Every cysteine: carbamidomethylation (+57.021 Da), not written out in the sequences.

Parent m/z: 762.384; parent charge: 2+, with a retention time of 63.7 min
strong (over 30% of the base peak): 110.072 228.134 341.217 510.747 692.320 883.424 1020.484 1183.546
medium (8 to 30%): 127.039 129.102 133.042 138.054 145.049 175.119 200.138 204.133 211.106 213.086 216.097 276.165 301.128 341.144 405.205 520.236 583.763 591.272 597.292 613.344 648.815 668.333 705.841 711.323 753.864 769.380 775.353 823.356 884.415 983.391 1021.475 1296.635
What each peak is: 175.119 is y1 +R; 597.292 is y5; 668.333 is y6 +A; 769.380 is y7 +T; 883.424 is y8 +N; 1020.484 is y9 +H; 510.747 is y9++; 1183.546 is y10 +Y; 1296.635 is y11 +I; 648.815 is y11++; 705.841 is y12++ +N; 228.134 is b2 +IN; 341.217 is b3 +I; 583.763 is y10-NH3++; 211.106 is b2-NH3; 200.138 is a2; 753.864 is precursor-NH3++; 301.128 is int(YH); 110.072 is imm H
Interpretation: INIYHNTASSTFR (confidence 99%)
Mods: none | Explained intensity: 64% | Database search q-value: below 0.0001 | Protein: Ena/VASP-like protein (Evl, P70429) | Organism: Mus musculus | Precursor neutral mass: 1522.753 Da
Probable second peptide in the scan: SQEMVHLVNKEPSETPDQCM[+15.9949]TADETR/4 at m/z 762.84, with 216.097 is b2; 276.165 is y2; 405.205 is y3; 520.236 is y4; 591.272 is y5; 692.320 is y6

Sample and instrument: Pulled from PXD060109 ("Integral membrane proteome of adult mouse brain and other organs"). The biological material was derived from Mus musculus. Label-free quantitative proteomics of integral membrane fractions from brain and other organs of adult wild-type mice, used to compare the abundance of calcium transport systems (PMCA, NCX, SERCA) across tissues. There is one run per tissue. Sample details: genotype: wild type; material: spleen; extract: integral membrane fraction (carbonate-extracted); time: adult. The protein sample was treated with trypsin for digestion.